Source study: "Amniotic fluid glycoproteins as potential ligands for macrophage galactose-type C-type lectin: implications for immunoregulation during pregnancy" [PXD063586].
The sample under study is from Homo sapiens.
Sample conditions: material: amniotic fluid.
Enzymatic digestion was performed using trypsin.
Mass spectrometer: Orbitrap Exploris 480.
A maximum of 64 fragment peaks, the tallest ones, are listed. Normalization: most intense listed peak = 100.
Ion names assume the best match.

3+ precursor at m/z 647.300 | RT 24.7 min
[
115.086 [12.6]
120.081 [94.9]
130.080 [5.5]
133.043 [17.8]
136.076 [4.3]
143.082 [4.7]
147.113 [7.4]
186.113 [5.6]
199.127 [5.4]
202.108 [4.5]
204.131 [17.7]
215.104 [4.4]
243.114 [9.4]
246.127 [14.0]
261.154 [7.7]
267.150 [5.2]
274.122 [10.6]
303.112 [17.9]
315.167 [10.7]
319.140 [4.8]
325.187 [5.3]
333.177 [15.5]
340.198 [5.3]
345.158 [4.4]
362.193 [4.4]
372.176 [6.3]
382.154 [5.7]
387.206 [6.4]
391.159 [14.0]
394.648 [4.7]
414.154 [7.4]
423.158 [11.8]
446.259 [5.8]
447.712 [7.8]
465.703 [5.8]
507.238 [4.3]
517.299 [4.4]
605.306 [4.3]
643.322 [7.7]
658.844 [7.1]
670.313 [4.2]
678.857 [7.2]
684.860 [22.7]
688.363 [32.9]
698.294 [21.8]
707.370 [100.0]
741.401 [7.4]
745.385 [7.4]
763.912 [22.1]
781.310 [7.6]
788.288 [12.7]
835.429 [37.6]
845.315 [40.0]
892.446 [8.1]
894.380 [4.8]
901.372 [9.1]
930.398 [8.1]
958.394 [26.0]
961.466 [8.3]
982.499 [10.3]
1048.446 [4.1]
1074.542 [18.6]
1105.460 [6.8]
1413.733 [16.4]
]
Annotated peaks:
147.11	y1 +K
204.13	y2 +G
333.18	y3 +E
446.26	y4 +I
517.30	y5 +A
688.36	y7 +GN
835.43	y8 +F
982.50	y9 +F
845.32	b7
423.16	b7 2+
958.39	b8 +L
1105.46	b9 +F
315.17	y3-H2O
781.31	b7-CH4SO
414.15	b7-H2O 2+
930.40	a8
319.14	int. FGN
120.08	F immonium
Potential peptides:
1. TEH[Carbamidomethyl]GSEM[Oxidation]LFFGNAIEGK: 0.35
2. [Carbamidomethyl]-TEHGSEM[Oxidation]LFFGNAIEGK: 0.10
3. TE[Carbamidomethyl]HGSEM[Oxidation]LFFGNAIEGK: 0.10
4. TEHGSE[Carbamidomethyl]M[Oxidation]LFFGNAIEGK: 0.10
5. other: 0.35
Localization is not certain.
Precursor neutral mass: 1938.878 Da